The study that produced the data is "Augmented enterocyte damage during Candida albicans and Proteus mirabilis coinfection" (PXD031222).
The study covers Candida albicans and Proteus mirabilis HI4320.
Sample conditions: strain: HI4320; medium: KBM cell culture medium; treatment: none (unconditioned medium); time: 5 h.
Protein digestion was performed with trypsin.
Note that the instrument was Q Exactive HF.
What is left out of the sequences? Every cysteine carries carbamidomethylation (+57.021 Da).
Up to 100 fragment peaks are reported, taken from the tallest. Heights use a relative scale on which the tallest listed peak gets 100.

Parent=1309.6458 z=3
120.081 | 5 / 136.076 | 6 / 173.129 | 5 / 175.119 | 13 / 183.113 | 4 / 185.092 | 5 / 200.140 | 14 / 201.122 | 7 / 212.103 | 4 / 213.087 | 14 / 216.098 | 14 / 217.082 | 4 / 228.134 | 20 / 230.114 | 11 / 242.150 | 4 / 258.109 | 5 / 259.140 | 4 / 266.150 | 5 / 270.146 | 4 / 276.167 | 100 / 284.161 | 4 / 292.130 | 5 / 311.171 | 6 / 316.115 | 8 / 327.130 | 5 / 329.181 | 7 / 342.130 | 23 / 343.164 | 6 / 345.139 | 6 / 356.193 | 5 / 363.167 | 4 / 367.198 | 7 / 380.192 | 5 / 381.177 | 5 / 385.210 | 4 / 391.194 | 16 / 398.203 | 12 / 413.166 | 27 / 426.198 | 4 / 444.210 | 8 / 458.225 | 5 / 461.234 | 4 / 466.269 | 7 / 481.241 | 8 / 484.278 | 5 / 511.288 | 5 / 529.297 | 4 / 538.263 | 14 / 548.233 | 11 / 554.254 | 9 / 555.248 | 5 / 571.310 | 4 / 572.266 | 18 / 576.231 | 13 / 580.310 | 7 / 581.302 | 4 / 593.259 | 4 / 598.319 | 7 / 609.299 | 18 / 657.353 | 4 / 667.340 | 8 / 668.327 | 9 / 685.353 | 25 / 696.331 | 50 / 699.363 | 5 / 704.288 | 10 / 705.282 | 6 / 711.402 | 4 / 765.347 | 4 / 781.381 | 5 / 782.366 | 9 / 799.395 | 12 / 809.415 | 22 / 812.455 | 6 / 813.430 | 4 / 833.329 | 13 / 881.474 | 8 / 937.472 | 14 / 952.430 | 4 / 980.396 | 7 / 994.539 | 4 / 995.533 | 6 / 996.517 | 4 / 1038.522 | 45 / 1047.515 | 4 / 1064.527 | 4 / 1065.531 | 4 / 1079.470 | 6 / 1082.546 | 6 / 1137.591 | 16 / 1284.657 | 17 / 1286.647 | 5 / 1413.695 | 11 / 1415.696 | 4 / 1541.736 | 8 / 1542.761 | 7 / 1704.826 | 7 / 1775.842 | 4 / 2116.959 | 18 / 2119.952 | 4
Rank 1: NLDTQINPSVTVSQLSIPDEAYQEFVTQISAFDTR (0.99)
Intensity explained: 78% | Cleavages seen: 21 of 34 | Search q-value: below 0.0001 | Taxon: Proteus mirabilis | Observed mass: 3925.916 Da
Peak assignments: 276.167 y2 | 696.331 y6 | 1038.522 y9 | 413.166 internal PDEA | 685.353 b6 | 342.130 internal PDE | 809.415 y7 | 228.134 b2 | 609.299 y5 | 572.266 b5 | 1284.657 y11 | 391.194 y3 | 1137.591 y10 | 937.472 y8 | 213.087 internal PD | 216.098 internal SQ | 538.263 y4 | 200.140 a2 | 175.119 y1 | 576.231 internal PDEAY | 799.395 b7 | 398.203 internal NPSV | 230.114 internal TQ | 1413.695 y12 | 704.288 internal PDEAYQ | 668.327 b6-NH3 | 554.254 b5-H2O | 782.366 b7-NH3 | 316.115 internal DEA | 444.210 b4 | 667.340 b6-H2O | 1704.826 y14 | 329.181 internal SQL | 201.122 internal VT | 1082.546 b10 | 311.171 internal SQL-H2O | 343.164 b3 | 345.139 internal DTQ | 136.076 imm. Y | 327.130 internal DTQ-H2O | 458.225 internal LDTQ | 484.278 internal PSVTV | 266.150 internal PSV-H2O | 781.381 b7-H2O | 292.130 internal YQ | 120.081 imm. F | 258.109 internal QE | 356.193 internal QIN | 173.129 internal VT-CO | 185.092 internal PS | 1775.842 y15 | 1065.531 b10-NH3 | 571.310 internal PSVTVS | 284.161 internal PSV | 385.210 internal PSVT | 217.082 internal DT | 1064.527 b10-H2O | 183.113 internal VT-H2O | 242.150 internal QI | 426.198 b4-H2O | 259.140 y2-NH3 | 657.353 a6 | 212.103 internal NP | 363.167 internal AYQ